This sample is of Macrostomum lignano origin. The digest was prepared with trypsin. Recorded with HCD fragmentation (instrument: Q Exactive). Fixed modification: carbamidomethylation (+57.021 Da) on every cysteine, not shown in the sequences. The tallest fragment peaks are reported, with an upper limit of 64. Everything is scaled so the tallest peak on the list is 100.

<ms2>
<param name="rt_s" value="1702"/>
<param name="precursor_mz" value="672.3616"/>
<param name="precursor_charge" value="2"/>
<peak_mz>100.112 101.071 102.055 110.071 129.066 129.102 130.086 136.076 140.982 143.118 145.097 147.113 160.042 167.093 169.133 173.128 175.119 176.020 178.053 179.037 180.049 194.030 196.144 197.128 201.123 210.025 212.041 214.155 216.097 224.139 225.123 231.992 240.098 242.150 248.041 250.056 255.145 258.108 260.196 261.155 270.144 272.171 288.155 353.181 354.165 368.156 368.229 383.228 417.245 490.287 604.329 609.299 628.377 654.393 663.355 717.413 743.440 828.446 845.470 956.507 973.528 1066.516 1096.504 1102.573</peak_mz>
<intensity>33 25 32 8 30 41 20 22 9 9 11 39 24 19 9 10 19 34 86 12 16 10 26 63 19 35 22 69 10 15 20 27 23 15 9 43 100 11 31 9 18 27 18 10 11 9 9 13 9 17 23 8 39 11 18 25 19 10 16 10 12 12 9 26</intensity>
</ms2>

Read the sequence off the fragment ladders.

Precursor record: m/z 672.3616 | charge 2+ | neutral mass 1342.709 Da.

y ladder (C-terminus first), start = water + proton (19.018):
y1 147.113: +128.095 = K
y2 260.196: +113.083 = L/I
y4 490.287: +230.091 = possibly E + T, or M + V
y5 604.329: +114.042 = N
y6 717.413: +113.084 = L/I
y7 845.470: +128.057 = Q
y8 973.528: +128.058 = Q
y9 1102.573: +129.045 = E
Last y ion to whole peptide (MH+): 241.14 = possibly L/I + Q

These steps get as far as <gap 241.14>EQQLN<gap 230.091>LK, leaving the gaps open. I and L are not distinguished.

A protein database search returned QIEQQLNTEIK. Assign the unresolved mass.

- QI: calculated 241.143, observed 241.14
- TE: calculated 230.090, observed 230.091
Total: 1342.709 Da calculated, 1342.709 Da from the precursor.

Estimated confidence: confident
Peaks accounted for: 214.155 [a2], 129.102 [y1-H2O], 147.113 [y1], 102.055 [immonium E], 260.196 [y2], 1102.573 [y9], 101.071 [a1], 717.413 [y6], 604.329 [y5], 225.123 [b2-NH3], 130.086 [y1-NH3], 663.355 [p-H2O(2+)], 490.287 [y4], 845.470 [y7], 242.150 [b2], 224.139 [b2-H2O], 973.528 [y8], 1066.516 [b9-H2O], 354.165 [b3-NH3], 353.181 [b3-H2O], 956.507 [y8-NH3], 828.446 [y7-NH3], 609.299 [b5-H2O]